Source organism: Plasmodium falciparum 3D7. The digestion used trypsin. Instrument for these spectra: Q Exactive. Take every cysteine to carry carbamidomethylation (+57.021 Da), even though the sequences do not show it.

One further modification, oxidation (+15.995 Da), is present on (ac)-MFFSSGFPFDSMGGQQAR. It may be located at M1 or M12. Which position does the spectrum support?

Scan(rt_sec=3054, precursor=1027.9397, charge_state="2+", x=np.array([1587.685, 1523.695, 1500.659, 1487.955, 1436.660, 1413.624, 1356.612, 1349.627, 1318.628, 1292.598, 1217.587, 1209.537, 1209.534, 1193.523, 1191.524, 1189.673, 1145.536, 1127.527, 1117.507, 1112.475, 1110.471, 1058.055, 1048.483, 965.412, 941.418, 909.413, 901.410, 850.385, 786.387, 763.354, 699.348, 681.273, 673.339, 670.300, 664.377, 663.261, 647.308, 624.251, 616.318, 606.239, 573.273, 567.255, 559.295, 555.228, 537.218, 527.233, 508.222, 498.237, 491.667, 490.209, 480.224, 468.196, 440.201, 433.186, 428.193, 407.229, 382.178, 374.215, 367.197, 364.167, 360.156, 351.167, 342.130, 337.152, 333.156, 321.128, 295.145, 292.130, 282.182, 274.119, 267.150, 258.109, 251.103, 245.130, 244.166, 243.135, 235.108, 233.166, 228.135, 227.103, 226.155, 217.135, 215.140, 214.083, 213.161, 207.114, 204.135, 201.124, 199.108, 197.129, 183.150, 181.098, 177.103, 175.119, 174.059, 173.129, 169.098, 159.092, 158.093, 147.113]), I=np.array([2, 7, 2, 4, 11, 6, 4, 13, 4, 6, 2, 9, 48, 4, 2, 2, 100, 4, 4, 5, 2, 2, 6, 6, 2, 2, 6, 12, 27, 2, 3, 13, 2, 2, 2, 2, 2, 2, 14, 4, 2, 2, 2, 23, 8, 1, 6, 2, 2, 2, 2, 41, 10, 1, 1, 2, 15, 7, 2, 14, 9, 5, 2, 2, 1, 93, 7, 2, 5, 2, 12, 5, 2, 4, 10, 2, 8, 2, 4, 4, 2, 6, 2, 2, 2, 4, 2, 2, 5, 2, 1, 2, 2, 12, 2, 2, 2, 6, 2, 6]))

The location is M12: (ac)-MFFSSGFPFDSM(ox)GGQQAR. With the modification on M12 there is a fit to b2 at 321.128, b3 at 468.196 and y11 at 1209.534; with it on M1 there is not.

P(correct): 99%
Labelled peaks: y1-NH3 (158.09) | b1 (174.06) | y1 (175.12) | int FS-CO (207.11) | int FP-CO (217.14) | int FS (235.11) | int FP (245.13) | int FF-CO (267.15) | int SGF-H2O (274.12) | int SGF (292.13) | int FF (295.15) | b2 (321.13) | int PFD (360.16) | int FFS-H2O (364.17) | y3 (374.22) | int FFS (382.18) | a3 (440.20) | b3 (468.20) | a4 (527.23) | b4-H2O (537.22) | b4 (555.23) | y5 (559.30) | y6 (616.32) | b5-H2O (624.25) | b6-H2O (681.27) | y7 (763.35) | y8-CH4SO (786.39) | y8 (850.39) | y9-CH4SO (901.41) | y17-CH4SO^2 (909.41) | y17^2 (941.42) | y9 (965.41) | y10-CH4SO (1048.48) | y10 (1112.48) | y11-CH4SO (1145.54) | y11-H2O (1191.52) | y11 (1209.53) | y12-CH4SO (1292.60) | y13-CH4SO (1349.63) | y12 (1356.61) | y13 (1413.62) | y14-CH4SO (1436.66) | y14 (1500.66) | y15-CH4SO (1523.70) | y15 (1587.69)